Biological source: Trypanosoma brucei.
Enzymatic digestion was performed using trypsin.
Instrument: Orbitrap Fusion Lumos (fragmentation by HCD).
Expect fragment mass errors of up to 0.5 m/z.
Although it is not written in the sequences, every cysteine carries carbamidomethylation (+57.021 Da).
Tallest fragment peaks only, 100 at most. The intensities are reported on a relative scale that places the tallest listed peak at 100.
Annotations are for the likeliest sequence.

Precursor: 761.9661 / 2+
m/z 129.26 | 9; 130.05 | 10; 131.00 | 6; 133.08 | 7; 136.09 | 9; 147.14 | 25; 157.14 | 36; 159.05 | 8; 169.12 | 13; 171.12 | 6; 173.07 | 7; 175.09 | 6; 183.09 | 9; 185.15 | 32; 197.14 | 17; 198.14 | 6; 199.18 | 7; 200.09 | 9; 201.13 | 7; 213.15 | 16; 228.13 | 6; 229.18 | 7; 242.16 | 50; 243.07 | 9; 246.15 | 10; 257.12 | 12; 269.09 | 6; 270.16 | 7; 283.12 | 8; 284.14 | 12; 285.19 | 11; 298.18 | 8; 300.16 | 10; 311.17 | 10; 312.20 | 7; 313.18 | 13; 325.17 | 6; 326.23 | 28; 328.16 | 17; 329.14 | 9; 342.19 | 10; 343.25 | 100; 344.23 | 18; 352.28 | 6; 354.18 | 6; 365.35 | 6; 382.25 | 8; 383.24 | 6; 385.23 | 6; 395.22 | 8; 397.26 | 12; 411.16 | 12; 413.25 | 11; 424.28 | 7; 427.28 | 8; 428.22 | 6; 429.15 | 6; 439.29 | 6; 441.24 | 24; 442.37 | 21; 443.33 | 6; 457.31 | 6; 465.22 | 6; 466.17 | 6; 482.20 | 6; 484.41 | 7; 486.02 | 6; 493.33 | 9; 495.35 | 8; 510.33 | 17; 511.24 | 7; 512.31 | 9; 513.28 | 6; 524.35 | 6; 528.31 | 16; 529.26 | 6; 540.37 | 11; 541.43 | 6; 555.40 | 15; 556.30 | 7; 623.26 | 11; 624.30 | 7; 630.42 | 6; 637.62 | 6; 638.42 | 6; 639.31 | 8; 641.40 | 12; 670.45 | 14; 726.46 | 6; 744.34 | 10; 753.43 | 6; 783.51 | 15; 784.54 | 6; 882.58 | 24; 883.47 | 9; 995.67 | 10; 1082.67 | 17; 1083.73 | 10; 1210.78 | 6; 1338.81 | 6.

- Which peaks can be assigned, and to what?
  147.14 -> y1 | 246.15 -> y2 | 343.25 -> y3 | 555.40 -> y5 | 670.45 -> y6 | 783.51 -> y7 | 882.58 -> y8 | 995.67 -> y9 | 1082.67 -> y10 | 1210.78 -> y11 | 1338.81 -> y13 | 726.46 -> y14(2+) | 185.15 -> b2 | 242.16 -> b3 | 313.18 -> b4 | 441.24 -> b5 | 528.31 -> b6 | 641.40 -> b7 | 130.05 -> y1-17 | 228.13 -> y2-18 | 229.18 -> y2-17 | 325.17 -> y3-18 | 326.23 -> y3-17 | 510.33 -> b6-18 | 623.26 -> b7-18 | 157.14 -> a2 | 413.25 -> a5 | 529.26 -> b6 isotope | 556.30 -> y5 isotope | 784.54 -> y7 isotope | 883.47 -> y8 isotope | 1083.73 -> y10 isotope

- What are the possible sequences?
  ALGAQSIVLDLVPVK - confident

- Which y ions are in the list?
  y1, y2, y3, y5, y6, y7, y8, y9, y10, y11, y13 and y14.